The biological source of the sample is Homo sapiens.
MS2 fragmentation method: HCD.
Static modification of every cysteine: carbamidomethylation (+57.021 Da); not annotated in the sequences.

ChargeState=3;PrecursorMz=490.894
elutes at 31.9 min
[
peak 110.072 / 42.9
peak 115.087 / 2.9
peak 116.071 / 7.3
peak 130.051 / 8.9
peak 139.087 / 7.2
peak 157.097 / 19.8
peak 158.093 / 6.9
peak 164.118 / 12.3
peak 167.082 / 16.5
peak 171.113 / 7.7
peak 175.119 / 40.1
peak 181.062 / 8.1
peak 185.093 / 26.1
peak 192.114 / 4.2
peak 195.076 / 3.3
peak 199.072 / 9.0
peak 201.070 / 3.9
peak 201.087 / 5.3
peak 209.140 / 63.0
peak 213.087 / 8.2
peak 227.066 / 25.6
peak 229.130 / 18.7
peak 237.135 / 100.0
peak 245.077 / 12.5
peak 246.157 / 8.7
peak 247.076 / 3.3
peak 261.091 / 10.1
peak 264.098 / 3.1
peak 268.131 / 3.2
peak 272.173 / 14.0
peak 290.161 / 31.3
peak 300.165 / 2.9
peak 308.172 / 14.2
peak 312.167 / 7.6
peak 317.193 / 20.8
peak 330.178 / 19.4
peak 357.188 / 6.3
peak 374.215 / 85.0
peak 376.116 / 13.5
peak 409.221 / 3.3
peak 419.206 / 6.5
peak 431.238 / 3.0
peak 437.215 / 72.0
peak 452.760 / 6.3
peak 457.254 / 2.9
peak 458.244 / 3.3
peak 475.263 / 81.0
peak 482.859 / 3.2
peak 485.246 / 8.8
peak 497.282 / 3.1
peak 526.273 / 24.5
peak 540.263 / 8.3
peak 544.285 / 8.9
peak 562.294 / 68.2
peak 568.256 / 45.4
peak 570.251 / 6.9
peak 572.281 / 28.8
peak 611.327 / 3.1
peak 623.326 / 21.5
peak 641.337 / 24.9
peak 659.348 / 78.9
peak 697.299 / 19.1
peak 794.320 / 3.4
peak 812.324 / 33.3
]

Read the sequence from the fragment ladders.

Converting the precursor at m/z 490.894 (3+) to neutral mass gives 1469.660 Da.

For the y series, read from the C-terminus and start from water plus a proton (19.018):
y1 175.119: +156.101 = R
y2 246.157: +71.038 = A
y3 317.193: +71.036 = A
y4 374.215: +57.022 = G
y5 475.263: +101.048 = T
y6 562.294: +87.031 = S
y7 659.348: +97.054 = P
Delta (MH+ - last y): 811.32 = unidentified residues

From a start of one proton (1.007), the b ions read from the N-terminal end:
b2 237.135: +236.128 = maybe H + V; order not shown
b3 308.172: +71.037 = A
b4 437.215: +129.043 = E
b5 568.256: +131.041 = M
b6 697.299: +129.043 = E
b7 812.324: +115.025 = D

What the steps support is <gap 236.128>AEMEDPSTGAAR; they leave the rest open.

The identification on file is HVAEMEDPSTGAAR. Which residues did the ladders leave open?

236.128: HV, 236.127 by calculation
Whole peptide: calculated 1469.657 Da, measured 1469.660.

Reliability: 0.99
Peak labels:
110.072,immonium H
157.097,PS-CO internal
158.093,y1-NH3
167.082,PS-H2O internal
171.113,VA internal
175.119,y1
185.093,PS internal
201.087,AE internal
209.140,a2
213.087,DP internal
227.066,ED-H2O internal
229.130,y2-NH3
237.135,b2
245.077,ED internal
246.157,y2
261.091,EM internal
290.161,b3-H2O
300.165,y3-NH3
308.172,b3
317.193,y3
330.178,y7(2+)
357.188,y4-NH3
374.215,y4
376.116,MED internal
409.221,a4
419.206,b4-H2O
437.215,b4
457.254,y5-H2O
475.263,y5
540.263,a5
544.285,y6-H2O
562.294,y6
568.256,b5
641.337,y7-H2O
659.348,y7
697.299,b6
794.320,b7-H2O
812.324,b7